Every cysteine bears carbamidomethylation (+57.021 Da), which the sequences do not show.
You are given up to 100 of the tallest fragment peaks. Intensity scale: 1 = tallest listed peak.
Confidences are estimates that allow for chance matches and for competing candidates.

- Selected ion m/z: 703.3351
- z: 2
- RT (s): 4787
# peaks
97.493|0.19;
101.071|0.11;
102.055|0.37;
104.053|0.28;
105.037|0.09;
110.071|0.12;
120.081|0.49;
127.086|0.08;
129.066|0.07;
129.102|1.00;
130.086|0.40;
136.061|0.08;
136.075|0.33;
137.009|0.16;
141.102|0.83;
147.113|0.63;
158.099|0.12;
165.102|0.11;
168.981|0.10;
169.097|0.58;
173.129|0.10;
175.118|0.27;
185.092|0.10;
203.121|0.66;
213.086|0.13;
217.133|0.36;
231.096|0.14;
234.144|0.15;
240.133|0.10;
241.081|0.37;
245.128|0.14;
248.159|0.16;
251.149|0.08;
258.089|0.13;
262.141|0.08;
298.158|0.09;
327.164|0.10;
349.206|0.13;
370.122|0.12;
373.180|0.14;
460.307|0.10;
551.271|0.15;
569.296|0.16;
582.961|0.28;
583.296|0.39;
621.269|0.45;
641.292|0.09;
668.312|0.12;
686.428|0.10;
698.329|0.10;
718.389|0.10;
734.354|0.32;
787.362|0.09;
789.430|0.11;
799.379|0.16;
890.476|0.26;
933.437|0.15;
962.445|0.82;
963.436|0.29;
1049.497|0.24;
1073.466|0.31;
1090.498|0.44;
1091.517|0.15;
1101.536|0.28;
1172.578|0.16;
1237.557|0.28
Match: APFQYTEGYTTK (confidence 99%)
PTMs: none; Elemental formula: C65H92N14O21; Calculated monoisotopic mass: 1404.6561 Da; Precursor error: -0.4 ppm; Share of listed intensity explained: 48%; Bonds covered: 9 of 11; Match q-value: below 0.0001; Measured neutral mass: 1404.656 Da; Order taken from the database: A1-P2, G8-Y9
Fragment assignments: immonium Q 101.071; immonium E 102.055; immonium F 120.081; y1-H2O 129.102; y1-NH3 130.086; immonium Y 136.075; a2 141.102; y1 147.113; b2 169.097; y2 248.159; b3-H2O 298.158; y3 349.206; y5-H2O 551.271; y5 569.296; y6 698.329; y7 799.379; y8 962.445; y9-NH3 1073.466; y9 1090.498; y10 1237.557

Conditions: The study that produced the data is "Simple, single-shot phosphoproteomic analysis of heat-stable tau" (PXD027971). Species in the dataset: Macaca mulatta and Rattus norvegicus. Recorded for this sample: material: dorsolateral prefrontal cortex; time: 25.3 years of age; age group: aged; extract: heat-stable fraction, total lysate (unenriched). Enzyme used for proteolysis: trypsin. Note that the instrument was Q Exactive.